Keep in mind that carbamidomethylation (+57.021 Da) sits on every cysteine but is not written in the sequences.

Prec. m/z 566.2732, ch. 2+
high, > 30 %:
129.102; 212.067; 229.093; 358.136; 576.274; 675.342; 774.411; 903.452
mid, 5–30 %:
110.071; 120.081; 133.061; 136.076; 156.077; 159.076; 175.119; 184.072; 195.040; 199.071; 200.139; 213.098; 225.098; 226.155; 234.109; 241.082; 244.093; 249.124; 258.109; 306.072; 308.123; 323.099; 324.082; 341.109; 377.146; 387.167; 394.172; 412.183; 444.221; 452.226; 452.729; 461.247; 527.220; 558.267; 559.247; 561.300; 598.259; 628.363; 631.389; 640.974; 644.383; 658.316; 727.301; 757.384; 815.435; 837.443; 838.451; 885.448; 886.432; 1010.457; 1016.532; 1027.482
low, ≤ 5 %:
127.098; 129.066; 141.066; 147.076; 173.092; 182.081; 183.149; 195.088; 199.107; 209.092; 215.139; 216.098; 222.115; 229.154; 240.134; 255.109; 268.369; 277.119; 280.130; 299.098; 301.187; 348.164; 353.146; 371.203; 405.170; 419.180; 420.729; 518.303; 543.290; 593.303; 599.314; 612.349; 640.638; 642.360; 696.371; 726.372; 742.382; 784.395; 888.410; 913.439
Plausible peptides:
- NNEVVDRATN (almost certain, 99%)
Chemical formula: C44H74N16O19 | Explained intensity: 49% | Bonds covered: 7 of 9 | From protein: Succinate-semialdehyde dehydrogenase, mitochondrial (alh-7, O02266) | Protein positions: 42-51 | Termini: one end was not made by the enzyme
What each peak is:
- y6+, 675.342
- y7+, 774.411
- b2+, 229.093
- b3+, 358.136
- y8+, 903.452
- b2-NH3+, 212.067
- y5+, 576.274
- b3-NH3+, 341.109
- y7-NH3+, 757.384
- y6-NH3+, 658.316
- y8-NH3+, 886.432
- y4+, 461.247
- y1+, 133.061
- y5-NH3+, 559.247
- int(NE), 244.093
- y4-NH3+, 444.221
- y8-H2O+, 885.448
- y8++, 452.226
- y5-H2O+, 558.267
- y2+, 234.109
- int(AT), 173.092
- int(VDR), 371.203
- y5-NH3++, 280.130
- y2-H2O+, 216.098

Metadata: Organism(s): Caenorhabditis elegans. The study asks whether the disordered C-terminal domain of the synaptonemal complex protein SYP-4 carries phosphorylation sites that regulate meiotic crossovers in C. elegans. HA-tagged SYP-4 was immunoprecipitated from meiotic nuclei of synchronised young adults (three biological replicates; two trypsin-digested, one chymotrypsin-digested) and analysed for phosphosites. There are no treatment or genotype comparisons. Experimental condition: strain: syp-4::ha(ie29); gfp::cosa-1(meIs8); genotype: HA-tagged SYP-4, GFP-tagged COSA-1; material: meiotic nuclei from germline; time: young adult (48 hours after L1); medium: peptone-enriched nematode growth medium with E. coli OP50; treatment: bait: anti-HA antibody (SYP-4::HA); extract: anti-HA immunoprecipitation, in-gel digestion. The protease used was chymotrypsin.